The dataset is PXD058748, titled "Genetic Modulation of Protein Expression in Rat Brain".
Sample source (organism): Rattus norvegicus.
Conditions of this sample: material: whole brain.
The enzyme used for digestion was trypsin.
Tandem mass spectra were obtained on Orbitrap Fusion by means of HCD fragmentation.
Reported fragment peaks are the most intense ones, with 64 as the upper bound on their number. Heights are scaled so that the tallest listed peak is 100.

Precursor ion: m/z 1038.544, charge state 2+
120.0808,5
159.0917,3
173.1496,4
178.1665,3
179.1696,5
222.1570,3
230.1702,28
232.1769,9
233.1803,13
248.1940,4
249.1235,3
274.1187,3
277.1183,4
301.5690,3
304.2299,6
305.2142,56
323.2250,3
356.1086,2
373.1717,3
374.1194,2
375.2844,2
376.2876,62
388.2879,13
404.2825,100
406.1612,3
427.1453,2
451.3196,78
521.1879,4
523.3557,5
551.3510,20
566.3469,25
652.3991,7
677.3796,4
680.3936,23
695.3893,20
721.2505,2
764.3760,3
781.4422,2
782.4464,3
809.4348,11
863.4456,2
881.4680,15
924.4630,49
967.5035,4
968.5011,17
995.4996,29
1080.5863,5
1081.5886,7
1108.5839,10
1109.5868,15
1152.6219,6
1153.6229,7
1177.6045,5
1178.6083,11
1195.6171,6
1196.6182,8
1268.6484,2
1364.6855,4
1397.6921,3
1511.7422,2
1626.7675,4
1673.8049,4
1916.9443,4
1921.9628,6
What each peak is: b1 at 404.2825, y1 at 451.3196, a1 at 376.2876, tag ion at 305.2142, b5 at 924.4630, b6 at 995.4996, y2 at 566.3469, b3 at 680.3936, y3 at 695.3893, b2 at 551.3510, y5 at 968.5011, y4 at 881.4680, b4 at 809.4348, b7 at 1108.5839, b8 iso1 at 1196.6182, y6 at 1081.5886, a3 at 652.3991, y7 iso1 at 1153.6229, y7 at 1152.6219, b8 at 1195.6171, b8-H2O at 1177.6045, a7 at 1080.5863, imm(F) at 120.0808, a2 at 523.3557, int(FEED) at 521.1879, int(FE) at 277.1183, y3-H2O at 677.3796, a6 at 967.5035, int(SW) at 274.1187, imm(W) at 159.0917, int(FE-CO) at 249.1235, int(FEE) at 406.1612, int(EED-H2O) at 356.1086, int(EED) at 374.1194, a4 at 781.4422
Possible sequences:
#1 [TMTpro]-VFEEDALSWEDK[TMTpro] (99%)
PTMs: a TMTpro tag on the N-terminus and a TMTpro tag on K12 | Elemental formula: C82[13C]14H144N16[15N]4O30 | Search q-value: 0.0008 | Observed mass: 2075.073 Da | Stretches of unproven order: none